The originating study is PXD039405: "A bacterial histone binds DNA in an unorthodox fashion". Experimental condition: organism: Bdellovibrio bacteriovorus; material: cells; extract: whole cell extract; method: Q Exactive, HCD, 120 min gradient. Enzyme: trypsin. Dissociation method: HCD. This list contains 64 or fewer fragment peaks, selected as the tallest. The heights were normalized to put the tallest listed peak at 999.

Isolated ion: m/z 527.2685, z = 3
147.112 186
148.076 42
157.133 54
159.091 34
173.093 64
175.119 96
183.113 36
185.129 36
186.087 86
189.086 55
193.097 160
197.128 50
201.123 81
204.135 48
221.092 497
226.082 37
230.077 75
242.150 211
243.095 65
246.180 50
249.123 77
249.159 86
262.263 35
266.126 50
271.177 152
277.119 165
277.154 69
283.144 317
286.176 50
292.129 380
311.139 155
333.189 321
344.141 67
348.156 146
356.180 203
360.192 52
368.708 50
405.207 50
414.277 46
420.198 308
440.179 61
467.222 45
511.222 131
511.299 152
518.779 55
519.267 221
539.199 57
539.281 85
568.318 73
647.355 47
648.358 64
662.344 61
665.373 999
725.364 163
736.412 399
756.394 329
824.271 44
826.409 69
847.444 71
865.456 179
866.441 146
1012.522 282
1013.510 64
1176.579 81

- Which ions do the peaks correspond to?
  147.112 (y(1)), 246.180 (y(2)), 511.299 (y(4)), 568.318 (y(5)), 665.373 (y(6)), 333.189 (y(6) 2+), 736.412 (y(7)), 368.708 (y(7) 2+), 865.456 (y(8)), 1012.522 (y(9)), 221.092 (b(2)), 292.129 (b(3)), 360.192 (y(7)-NH3 2+), 847.444 (y(8)-H2O), 193.097 (a(2)), 157.133 (internal AL-CO), 185.129 (internal AL), 242.150 (internal GAL), 249.123 (internal FE-CO), 249.159 (internal LY-CO), 266.126 (internal HQ), 277.119 (internal FE), 277.154 (internal LY), 283.144 (internal YF-CO), 311.139 (internal YF), 348.156 (internal FEA), 420.198 (internal PGHQ), 440.179 (internal YFE), 511.222 (internal YFEA), 519.267 (internal PGHQV)

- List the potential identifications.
  YGALYFEAPGHQVK - 0.99

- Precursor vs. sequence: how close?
  The m/z calculates to 527.2683, so the error is +0.4 ppm.

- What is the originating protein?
  Homoserine kinase (thrB, Q6MLG6, Bdellovibrio bacteriovorus), residues 105 to 118.

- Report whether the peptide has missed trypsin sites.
  Missed sites: 0.

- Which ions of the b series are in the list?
  b2 and b3.